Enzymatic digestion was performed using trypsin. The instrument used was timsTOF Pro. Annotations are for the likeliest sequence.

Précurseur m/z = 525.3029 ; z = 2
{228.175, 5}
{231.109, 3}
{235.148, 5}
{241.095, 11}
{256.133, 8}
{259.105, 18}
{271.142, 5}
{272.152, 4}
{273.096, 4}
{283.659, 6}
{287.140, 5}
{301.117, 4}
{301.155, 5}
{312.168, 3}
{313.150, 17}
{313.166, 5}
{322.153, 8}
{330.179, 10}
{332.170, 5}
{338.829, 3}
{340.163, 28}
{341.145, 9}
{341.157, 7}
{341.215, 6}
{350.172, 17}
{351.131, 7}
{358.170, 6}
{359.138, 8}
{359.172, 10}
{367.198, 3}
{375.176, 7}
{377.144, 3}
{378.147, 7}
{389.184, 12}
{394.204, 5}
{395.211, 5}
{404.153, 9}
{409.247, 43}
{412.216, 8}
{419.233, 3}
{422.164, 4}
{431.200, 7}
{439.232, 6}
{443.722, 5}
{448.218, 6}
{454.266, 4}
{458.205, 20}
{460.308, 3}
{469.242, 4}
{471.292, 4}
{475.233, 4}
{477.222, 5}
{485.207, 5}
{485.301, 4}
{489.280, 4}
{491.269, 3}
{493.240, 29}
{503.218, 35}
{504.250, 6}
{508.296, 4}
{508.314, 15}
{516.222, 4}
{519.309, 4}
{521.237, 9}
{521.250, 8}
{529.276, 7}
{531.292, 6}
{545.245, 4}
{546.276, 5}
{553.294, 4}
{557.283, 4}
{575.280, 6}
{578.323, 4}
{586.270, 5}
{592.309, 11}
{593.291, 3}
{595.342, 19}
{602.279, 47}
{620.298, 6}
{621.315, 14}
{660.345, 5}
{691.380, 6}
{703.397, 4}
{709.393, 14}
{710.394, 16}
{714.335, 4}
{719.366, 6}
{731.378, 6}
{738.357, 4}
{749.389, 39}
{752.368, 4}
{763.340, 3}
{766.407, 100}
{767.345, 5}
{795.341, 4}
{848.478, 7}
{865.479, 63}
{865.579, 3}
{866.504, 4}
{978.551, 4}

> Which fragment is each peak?
y3+ (409.247), y4+ (508.314), y5+ (595.342), y6+ (709.393), y7+ (766.407), y8+ (865.479), y9+ (978.551), b4+ (341.215), y5-NH3+ (578.323), y6-H2O+ (691.380), y7-NH3+ (749.389), int(GNS-H2O) (241.095), int(GNS) (259.105), int(VGN) (271.142), int(SVY) (350.172), int(VGNS) (358.170)

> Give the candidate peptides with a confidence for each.
ALVGNSVYVK
Confidence in the match: confident

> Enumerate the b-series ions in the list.
b4.

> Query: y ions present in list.
y3, y4, y5, y6, y7, y8 and y9.